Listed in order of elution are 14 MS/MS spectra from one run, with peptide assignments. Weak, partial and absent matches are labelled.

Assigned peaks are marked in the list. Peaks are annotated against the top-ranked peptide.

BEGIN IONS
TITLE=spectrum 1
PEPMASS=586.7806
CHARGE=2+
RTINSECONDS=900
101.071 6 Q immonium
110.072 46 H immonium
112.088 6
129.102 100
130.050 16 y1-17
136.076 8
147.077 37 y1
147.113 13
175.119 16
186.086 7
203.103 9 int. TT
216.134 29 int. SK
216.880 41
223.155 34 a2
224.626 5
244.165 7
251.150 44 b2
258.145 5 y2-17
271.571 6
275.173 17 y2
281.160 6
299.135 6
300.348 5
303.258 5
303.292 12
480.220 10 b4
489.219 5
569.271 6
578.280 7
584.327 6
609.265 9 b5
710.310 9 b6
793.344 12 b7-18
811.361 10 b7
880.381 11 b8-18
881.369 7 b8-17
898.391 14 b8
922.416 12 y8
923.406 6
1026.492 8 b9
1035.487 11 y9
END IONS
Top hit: HLNDETTSKQ, 0.99
Mods: none | Theoretical neutral mass: 1171.5469 Da | Mass error: -0.2 ppm | Matched intensity: 56% | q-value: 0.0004 | Measured neutral mass: 1171.547 Da

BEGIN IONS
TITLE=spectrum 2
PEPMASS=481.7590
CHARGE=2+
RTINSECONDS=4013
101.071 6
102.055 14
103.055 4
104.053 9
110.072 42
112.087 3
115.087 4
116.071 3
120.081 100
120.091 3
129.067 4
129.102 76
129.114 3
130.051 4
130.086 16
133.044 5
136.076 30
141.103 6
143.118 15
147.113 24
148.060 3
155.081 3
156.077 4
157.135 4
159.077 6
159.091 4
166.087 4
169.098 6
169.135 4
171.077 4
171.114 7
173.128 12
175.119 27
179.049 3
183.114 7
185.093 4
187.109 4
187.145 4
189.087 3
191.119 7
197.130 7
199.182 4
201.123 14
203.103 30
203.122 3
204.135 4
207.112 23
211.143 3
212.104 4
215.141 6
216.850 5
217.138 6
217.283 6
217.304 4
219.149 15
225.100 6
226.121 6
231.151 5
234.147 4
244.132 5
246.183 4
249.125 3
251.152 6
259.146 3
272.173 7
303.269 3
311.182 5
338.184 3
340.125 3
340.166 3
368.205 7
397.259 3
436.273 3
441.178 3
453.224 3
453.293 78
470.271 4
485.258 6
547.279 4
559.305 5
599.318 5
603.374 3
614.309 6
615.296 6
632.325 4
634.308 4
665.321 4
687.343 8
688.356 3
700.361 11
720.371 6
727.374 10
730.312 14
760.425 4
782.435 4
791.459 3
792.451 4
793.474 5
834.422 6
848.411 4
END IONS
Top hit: no peptide assigned
Measured neutral mass: 961.503 Da

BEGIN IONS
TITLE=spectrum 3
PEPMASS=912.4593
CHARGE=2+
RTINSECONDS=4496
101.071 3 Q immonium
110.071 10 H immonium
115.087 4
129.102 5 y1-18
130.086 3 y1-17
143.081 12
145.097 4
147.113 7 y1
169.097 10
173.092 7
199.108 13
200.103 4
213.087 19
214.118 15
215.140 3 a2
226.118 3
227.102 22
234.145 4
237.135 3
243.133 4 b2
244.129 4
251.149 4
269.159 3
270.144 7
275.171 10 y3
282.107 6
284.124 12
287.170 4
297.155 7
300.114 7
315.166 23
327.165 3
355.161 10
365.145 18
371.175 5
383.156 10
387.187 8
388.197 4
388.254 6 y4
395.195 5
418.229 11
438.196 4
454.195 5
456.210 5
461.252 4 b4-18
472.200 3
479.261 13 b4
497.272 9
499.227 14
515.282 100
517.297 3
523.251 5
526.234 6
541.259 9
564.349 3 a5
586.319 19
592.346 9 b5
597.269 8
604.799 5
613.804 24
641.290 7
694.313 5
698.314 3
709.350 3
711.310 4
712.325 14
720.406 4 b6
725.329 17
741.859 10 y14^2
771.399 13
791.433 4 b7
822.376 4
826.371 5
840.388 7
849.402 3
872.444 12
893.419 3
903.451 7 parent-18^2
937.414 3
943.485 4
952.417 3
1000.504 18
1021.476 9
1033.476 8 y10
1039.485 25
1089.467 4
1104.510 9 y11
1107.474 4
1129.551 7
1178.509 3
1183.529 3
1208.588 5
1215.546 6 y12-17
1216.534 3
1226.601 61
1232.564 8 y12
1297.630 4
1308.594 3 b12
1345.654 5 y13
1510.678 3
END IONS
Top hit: EIVHIQAGQC[+57.0215]GN[+0.9840]QIGAK, 0.40 / EIVHIQAGQC[+57.0215]GNQ[+0.9840]IGAK, 0.20 / EIVHLQAGQC[+57.0215]GNQ[+0.9840]IGAK, 0.20 / EIVHIQAGQ[+0.9840]C[+57.0215]GNQIGAK, 0.05
Measured neutral mass: 1822.904 Da

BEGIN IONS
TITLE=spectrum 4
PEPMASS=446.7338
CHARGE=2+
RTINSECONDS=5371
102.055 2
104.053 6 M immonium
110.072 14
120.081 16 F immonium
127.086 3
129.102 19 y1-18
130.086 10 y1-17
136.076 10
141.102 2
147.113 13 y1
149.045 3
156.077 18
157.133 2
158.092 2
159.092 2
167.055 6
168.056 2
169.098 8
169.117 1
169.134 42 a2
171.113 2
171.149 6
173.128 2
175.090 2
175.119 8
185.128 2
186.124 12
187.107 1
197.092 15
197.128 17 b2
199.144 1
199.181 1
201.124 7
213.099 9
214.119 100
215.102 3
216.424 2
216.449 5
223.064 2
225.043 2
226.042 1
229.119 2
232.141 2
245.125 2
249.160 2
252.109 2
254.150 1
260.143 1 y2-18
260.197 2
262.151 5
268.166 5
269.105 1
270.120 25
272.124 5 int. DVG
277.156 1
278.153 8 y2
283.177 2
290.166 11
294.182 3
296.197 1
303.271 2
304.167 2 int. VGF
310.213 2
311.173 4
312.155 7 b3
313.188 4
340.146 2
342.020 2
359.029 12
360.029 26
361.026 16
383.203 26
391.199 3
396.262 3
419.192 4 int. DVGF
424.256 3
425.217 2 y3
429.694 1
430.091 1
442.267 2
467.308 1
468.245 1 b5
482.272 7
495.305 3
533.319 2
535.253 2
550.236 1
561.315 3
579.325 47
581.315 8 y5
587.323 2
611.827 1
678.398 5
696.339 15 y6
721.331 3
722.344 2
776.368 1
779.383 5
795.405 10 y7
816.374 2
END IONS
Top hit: PVDVGFMK, 0.98
Mods: none | Theoretical neutral mass: 891.4524 Da | Mass error: +0.7 ppm | Matched intensity: 26% | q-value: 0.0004 | Measured neutral mass: 891.453 Da

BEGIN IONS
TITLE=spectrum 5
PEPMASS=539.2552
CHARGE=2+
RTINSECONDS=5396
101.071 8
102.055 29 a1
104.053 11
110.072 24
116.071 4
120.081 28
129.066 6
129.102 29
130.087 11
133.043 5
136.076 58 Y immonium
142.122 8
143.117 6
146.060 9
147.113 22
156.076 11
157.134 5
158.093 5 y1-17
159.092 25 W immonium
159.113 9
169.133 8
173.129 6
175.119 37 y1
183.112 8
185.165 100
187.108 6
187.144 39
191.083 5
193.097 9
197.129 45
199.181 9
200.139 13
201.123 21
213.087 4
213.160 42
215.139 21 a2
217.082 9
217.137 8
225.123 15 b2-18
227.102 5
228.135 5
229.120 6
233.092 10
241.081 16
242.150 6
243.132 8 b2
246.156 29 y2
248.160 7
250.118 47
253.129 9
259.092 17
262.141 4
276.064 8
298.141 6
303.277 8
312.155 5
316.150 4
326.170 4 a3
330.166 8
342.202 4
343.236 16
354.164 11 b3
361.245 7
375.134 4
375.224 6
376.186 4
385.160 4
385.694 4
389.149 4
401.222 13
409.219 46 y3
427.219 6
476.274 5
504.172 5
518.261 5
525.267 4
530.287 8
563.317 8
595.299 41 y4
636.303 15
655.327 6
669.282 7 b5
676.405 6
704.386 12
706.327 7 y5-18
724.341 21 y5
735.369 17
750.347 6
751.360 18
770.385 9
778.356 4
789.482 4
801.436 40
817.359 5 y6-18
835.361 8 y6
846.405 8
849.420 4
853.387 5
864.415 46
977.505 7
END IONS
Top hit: ELE[-18.0106]EWYAR, 0.80 / E[-18.0106]LEEWYAR, 0.05
The fragments leave the site open.
Measured neutral mass: 1076.496 Da

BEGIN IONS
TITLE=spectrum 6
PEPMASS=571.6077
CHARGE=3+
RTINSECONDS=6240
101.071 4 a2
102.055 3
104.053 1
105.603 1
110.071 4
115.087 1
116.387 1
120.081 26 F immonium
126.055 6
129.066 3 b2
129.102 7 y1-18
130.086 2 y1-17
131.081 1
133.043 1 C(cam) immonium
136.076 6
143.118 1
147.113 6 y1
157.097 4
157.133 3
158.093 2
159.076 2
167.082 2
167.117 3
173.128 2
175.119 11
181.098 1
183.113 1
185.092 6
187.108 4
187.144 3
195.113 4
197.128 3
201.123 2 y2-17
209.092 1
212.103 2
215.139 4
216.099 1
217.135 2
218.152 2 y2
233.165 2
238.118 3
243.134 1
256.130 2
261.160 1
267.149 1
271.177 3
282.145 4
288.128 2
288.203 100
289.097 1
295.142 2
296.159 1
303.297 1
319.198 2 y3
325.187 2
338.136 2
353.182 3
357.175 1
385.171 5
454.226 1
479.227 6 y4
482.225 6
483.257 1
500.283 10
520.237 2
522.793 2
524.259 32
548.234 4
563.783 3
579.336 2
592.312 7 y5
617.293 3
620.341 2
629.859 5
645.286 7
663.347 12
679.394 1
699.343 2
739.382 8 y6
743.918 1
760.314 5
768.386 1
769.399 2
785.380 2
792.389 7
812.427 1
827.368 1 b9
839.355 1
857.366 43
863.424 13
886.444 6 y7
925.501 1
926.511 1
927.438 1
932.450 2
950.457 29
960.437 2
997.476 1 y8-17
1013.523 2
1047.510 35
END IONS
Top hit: AGPNTNGSQFFIC[+57.0215]TAK, 0.90
Mods: carbamidomethylation on C13 | Theoretical neutral mass: 1711.7988 Da | Mass error: +1.4 ppm | Matched intensity: 15% | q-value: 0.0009 | Measured neutral mass: 1711.801 Da

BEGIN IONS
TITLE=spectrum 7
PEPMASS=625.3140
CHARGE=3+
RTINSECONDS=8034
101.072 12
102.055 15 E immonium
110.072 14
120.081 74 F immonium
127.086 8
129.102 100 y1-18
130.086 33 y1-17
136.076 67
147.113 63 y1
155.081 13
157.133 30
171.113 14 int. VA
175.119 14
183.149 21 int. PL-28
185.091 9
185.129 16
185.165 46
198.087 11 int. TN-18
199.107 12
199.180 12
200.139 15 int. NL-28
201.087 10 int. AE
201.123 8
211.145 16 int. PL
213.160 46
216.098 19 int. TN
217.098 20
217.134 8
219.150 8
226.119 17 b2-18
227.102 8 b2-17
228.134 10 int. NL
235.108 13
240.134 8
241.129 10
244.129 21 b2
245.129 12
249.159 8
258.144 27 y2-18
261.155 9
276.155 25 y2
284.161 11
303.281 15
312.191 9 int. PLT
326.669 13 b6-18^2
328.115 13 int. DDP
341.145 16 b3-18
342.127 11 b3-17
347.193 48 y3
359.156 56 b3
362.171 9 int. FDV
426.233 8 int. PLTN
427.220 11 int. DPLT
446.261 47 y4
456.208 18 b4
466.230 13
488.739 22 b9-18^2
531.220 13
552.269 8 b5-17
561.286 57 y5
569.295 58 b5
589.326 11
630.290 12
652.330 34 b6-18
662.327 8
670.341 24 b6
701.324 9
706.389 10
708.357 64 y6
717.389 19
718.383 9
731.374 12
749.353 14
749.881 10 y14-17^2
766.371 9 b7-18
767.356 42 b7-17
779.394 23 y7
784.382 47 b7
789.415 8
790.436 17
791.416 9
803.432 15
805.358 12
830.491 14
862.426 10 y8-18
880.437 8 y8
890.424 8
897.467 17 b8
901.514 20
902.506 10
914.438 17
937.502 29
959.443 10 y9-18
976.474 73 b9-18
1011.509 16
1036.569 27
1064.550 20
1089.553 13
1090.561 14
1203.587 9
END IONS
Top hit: KDDPLTNLN[-17.0265]TAFDVAEK, 0.70 / something unlisted, 0.30
Measured neutral mass: 1872.920 Da

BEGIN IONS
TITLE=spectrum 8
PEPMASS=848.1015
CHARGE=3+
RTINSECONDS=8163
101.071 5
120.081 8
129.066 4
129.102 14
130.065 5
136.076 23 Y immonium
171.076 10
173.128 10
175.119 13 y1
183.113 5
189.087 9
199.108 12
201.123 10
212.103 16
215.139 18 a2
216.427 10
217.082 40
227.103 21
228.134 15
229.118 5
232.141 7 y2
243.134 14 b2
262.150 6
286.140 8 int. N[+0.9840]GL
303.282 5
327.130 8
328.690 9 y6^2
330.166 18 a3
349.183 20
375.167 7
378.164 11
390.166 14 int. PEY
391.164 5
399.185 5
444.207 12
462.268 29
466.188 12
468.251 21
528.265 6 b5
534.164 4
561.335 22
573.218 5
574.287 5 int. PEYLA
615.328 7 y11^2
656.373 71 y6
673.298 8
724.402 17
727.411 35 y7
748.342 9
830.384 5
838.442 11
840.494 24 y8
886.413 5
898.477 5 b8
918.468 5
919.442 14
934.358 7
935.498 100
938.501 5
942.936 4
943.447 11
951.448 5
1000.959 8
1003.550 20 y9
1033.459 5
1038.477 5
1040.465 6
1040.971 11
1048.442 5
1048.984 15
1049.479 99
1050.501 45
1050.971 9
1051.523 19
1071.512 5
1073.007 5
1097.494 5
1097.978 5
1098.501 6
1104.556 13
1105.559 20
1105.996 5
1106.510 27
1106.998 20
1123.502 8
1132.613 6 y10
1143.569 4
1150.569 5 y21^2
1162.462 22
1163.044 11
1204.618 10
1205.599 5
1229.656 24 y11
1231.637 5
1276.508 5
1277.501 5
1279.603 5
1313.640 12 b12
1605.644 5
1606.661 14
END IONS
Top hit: LEN[+0.9840]GLIKEPC[+57.0215]GTPEYLAPEVVGR, 0.95
Mods: deamidation on N3 and carbamidomethylation on C10 | Theoretical neutral mass: 2541.2785 Da | Mass error: +1.6 ppm | Matched intensity: 25% | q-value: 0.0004 | Measured neutral mass: 2541.283 Da

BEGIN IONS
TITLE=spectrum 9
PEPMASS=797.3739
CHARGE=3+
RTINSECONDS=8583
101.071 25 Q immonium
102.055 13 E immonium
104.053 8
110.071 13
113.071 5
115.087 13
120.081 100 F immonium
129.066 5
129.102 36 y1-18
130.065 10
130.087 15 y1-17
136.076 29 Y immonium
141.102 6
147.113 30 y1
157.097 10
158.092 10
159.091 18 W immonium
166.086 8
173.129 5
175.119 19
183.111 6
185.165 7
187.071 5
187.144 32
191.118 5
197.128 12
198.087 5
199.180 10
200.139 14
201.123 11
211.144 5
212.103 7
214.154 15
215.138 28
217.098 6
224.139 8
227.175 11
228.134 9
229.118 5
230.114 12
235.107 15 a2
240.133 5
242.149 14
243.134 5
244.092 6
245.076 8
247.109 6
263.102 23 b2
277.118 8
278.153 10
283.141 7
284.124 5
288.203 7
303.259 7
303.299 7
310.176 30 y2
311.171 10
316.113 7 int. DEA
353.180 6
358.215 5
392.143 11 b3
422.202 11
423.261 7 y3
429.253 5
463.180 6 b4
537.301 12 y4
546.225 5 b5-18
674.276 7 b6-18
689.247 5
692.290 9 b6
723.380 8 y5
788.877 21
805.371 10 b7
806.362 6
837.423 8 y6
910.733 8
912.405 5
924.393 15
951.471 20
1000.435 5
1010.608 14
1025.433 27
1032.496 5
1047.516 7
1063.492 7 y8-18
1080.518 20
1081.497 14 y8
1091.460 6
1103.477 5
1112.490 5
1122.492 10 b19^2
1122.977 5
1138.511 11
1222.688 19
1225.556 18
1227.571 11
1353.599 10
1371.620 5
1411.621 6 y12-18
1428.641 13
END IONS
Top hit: FDEATQLRGGSFEN[+0.9840]NWNIYK, 0.40 / FDEATQ[+0.9840]LRGGSFENNWNIYK, 0.25 / FDEATQLRGGSFENNWNIYK isolated at M+1, 0.20 / something unlisted, 0.15
The extra dalton could be deamidation or an isotope peak.
Measured neutral mass: 2389.100 Da

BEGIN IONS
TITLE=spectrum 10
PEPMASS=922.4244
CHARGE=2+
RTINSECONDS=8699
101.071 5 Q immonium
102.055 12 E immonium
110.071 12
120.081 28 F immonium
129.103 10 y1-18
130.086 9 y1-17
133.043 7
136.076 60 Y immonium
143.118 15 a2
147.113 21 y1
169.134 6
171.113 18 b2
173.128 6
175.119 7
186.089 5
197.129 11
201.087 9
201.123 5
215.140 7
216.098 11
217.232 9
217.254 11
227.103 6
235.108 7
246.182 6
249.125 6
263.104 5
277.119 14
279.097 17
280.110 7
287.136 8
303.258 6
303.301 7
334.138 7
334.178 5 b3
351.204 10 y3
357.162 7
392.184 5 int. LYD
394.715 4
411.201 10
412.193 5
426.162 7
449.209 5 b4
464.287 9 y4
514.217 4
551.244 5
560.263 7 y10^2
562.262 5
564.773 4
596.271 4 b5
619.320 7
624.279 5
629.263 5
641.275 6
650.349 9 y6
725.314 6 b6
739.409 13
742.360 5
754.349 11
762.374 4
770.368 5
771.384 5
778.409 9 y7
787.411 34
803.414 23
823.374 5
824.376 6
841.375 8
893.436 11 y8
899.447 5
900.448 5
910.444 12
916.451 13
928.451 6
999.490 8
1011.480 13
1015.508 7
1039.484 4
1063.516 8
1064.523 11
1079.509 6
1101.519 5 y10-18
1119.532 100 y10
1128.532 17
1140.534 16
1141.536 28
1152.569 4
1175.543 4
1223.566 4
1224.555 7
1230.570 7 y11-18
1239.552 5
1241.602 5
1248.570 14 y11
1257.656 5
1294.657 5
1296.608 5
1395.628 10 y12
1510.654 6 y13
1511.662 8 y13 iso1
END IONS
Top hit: GLYDFEPEN[+0.9840]QGELGFK, 0.98
Mods: deamidation on N9 | Theoretical neutral mass: 1842.8312 Da | Mass error: +1.6 ppm | Matched intensity: 40% | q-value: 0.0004 | Measured neutral mass: 1842.834 Da

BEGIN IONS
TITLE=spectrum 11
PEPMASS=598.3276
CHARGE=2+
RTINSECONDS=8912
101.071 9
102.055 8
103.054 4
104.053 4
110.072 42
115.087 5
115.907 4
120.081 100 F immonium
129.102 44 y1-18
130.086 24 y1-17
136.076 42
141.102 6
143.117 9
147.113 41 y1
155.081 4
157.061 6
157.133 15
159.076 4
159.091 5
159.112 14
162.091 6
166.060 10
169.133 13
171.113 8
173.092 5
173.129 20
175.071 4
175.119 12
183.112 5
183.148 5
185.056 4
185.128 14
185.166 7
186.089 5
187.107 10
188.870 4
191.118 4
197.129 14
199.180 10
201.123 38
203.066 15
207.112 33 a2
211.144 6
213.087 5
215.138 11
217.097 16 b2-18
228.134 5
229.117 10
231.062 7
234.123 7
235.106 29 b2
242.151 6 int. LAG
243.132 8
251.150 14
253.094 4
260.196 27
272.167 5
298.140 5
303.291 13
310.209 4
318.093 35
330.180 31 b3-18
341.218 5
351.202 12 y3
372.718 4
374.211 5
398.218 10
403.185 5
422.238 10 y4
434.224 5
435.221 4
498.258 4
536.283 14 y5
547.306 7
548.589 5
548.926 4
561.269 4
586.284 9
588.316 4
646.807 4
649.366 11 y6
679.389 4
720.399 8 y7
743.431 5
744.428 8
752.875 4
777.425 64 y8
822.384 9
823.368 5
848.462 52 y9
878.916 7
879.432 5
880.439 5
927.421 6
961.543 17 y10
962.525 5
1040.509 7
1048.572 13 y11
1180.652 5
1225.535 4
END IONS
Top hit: FSLAGALNAGFK, 0.99
Mods: none | Theoretical neutral mass: 1194.6397 Da | Mass error: +0.8 ppm | Matched intensity: 42% | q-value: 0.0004 | Measured neutral mass: 1194.641 Da

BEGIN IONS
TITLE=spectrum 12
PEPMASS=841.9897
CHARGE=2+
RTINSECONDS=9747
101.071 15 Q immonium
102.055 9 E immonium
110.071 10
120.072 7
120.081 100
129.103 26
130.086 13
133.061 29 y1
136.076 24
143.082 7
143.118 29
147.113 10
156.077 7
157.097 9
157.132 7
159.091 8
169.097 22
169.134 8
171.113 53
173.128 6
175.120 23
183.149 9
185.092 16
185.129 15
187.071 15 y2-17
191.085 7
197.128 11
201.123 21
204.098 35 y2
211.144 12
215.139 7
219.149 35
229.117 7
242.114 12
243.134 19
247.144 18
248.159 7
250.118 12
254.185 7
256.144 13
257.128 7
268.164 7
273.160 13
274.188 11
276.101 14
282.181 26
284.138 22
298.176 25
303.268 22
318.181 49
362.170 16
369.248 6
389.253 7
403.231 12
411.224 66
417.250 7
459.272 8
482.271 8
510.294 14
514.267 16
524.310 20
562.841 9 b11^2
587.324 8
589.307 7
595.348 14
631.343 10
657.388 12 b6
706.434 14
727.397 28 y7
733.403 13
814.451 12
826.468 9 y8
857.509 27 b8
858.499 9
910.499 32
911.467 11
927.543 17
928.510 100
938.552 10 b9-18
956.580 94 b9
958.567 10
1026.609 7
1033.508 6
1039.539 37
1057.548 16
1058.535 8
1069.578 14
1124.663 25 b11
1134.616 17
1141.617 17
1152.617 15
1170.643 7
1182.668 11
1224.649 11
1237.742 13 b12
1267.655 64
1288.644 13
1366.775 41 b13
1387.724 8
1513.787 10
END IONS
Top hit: KISSIQSIVPALEIAN, 0.99
Mods: none | Theoretical neutral mass: 1681.9614 Da | Mass error: +2.0 ppm | Matched intensity: 20% | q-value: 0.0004 | Measured neutral mass: 1681.965 Da

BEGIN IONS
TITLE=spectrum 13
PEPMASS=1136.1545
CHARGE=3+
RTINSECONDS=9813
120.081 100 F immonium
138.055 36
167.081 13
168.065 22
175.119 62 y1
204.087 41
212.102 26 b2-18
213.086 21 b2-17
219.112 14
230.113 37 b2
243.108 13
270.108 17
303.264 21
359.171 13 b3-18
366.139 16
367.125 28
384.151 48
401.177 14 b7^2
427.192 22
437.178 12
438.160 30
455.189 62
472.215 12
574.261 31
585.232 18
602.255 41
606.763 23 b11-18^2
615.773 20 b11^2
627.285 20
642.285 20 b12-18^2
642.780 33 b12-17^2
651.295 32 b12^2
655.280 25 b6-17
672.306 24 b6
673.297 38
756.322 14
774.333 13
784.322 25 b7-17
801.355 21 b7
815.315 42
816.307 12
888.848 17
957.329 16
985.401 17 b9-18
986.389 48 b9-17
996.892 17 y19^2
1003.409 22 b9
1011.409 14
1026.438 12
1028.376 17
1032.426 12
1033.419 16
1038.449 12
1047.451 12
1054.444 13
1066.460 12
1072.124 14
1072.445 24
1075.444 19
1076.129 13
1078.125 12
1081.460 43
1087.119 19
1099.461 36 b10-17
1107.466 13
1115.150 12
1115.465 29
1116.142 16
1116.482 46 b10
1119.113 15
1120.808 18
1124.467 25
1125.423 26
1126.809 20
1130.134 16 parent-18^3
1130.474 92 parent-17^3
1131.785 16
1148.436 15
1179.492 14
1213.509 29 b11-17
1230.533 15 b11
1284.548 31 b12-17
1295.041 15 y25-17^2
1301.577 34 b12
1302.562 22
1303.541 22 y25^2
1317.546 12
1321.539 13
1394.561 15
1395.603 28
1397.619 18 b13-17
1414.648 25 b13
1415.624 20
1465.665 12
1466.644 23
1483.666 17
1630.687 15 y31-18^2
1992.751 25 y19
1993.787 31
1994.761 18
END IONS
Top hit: QTFTGHESDINAICFFPNGEAICTGSDDASCR, 0.90
Mods: none | Theoretical neutral mass: 3405.4336 Da | Mass error: +2.4 ppm | Matched intensity: 43% | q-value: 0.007 | Measured neutral mass: 3405.442 Da

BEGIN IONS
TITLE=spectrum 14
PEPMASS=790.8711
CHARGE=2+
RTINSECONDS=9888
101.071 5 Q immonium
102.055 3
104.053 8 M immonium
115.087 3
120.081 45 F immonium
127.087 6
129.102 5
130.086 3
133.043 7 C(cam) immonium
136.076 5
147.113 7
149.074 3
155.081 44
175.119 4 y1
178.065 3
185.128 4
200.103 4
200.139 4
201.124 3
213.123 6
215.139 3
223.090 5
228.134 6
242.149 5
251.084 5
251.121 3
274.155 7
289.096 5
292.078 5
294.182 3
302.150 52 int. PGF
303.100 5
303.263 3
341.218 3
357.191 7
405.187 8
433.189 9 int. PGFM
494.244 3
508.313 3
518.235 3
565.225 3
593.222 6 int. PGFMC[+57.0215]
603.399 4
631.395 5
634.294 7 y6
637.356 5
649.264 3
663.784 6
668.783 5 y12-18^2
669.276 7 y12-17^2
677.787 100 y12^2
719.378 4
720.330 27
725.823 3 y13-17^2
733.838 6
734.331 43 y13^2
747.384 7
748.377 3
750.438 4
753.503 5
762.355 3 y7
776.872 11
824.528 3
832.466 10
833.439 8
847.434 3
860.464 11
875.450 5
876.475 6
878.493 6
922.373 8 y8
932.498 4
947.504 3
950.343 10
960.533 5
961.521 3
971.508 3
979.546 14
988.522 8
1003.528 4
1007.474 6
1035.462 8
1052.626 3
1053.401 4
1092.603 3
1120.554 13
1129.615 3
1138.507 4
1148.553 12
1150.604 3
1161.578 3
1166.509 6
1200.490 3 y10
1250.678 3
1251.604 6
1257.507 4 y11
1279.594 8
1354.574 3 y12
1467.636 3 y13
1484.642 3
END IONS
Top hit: IIPGFMC[+57.0215]QGGDFT[-18.0106]R, 0.45 / IIPGFMC[+57.0215]QGGD[-18.0106]FTR, 0.40 / something unlisted, 0.15
The fragments leave the site open.
Measured neutral mass: 1579.728 Da

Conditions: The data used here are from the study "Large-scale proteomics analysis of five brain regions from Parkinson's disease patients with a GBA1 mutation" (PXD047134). Species: Homo sapiens. Tissue lysed in 5% SDS, S-Trap digestion with trypsin, nanoUPLC C18 (T3 HSS) 150 min gradient, Q Exactive HFX, data-dependent acquisition Top20. Protein cleavage by trypsin. Fragmentation = HCD.